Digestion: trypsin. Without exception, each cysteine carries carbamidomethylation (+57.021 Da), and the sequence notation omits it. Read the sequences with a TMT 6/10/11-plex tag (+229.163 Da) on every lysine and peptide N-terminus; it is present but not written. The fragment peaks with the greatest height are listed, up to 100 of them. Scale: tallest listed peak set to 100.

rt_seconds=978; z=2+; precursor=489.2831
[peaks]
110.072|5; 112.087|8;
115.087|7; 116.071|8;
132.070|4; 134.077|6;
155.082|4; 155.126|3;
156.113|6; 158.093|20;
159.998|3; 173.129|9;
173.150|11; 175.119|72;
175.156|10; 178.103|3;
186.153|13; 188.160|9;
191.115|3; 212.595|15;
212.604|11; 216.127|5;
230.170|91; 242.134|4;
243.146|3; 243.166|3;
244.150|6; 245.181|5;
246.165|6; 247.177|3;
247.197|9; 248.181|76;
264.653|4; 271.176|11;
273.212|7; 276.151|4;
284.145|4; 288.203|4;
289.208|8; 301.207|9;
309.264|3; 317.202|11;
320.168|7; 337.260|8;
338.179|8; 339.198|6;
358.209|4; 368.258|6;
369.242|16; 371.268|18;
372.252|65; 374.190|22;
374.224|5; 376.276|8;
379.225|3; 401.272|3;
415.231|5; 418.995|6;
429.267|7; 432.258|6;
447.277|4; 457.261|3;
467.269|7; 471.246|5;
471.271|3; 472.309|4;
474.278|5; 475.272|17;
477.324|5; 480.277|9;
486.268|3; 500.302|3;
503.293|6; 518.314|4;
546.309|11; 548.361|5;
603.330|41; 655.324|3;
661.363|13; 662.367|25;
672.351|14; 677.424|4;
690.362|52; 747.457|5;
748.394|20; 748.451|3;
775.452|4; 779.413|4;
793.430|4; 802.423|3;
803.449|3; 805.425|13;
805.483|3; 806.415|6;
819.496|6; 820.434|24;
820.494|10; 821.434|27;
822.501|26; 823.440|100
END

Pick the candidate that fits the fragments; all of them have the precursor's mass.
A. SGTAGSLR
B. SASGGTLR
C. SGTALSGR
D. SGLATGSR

A

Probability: 99%
Peaks accounted for: 112.087 (imm R-NH3), 158.093 (y1-NH3), 175.119 (y1), 230.170 (whole tag), 243.146 (y5-H2O++), 271.176 (y2-NH3), 288.203 (y2), 289.208 (a1), 317.202 (b1), 358.209 (y3-NH3), 374.224 (b2), 415.231 (y4-NH3), 432.258 (y4), 447.277 (a3), 457.261 (b3-H2O), 475.272 (b3), 480.277 (precursor-H2O++), 486.268 (y5-NH3), 503.293 (y5), 518.314 (a4), 546.309 (b4), 603.330 (b5), 661.363 (y7), 662.367 (a6), 672.351 (b6-H2O), 690.362 (b6), 775.452 (a7), 803.449 (b7)